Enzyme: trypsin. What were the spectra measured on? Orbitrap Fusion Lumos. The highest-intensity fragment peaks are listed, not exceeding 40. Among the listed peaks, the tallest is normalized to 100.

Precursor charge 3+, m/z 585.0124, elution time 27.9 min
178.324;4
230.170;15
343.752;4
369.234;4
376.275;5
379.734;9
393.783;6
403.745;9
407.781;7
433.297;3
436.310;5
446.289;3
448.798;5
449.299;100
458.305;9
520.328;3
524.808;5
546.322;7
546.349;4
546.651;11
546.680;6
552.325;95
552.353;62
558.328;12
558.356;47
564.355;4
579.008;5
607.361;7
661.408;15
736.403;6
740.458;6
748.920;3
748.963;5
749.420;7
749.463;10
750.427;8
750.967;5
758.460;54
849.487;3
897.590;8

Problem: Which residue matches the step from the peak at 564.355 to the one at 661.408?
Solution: The spacing of 97.053 matches proline (P), whose residue mass is 97.053.

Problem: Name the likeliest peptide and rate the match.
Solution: (tmt)-VK(tmt)QT(ph)PPTSK(tmt) (prob. 99%)

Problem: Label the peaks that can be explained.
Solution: y1 = 376.28 | y3 = 564.36 | y4 = 661.41 | y5 = 758.46 | y5²⁺ = 379.73 | b2²⁺ = 343.75 | b3²⁺ = 407.78 | y3-H2O = 546.35 | b4-H3PO4 = 897.59 | b4-H3PO4²⁺ = 449.30 | precursor-H3PO4³⁺ = 552.35 | precursor-H2O³⁺ = 579.01 | tag ion = 230.17

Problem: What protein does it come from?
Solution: Muscular LMNA-interacting protein (Mlip, Q5FW52), residues 434 to 442.

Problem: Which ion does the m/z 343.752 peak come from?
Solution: m/z 343.752 is due to b2²⁺, that is, the first 2 residues (VK), charge 2+.

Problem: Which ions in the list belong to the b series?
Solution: b2 and b3.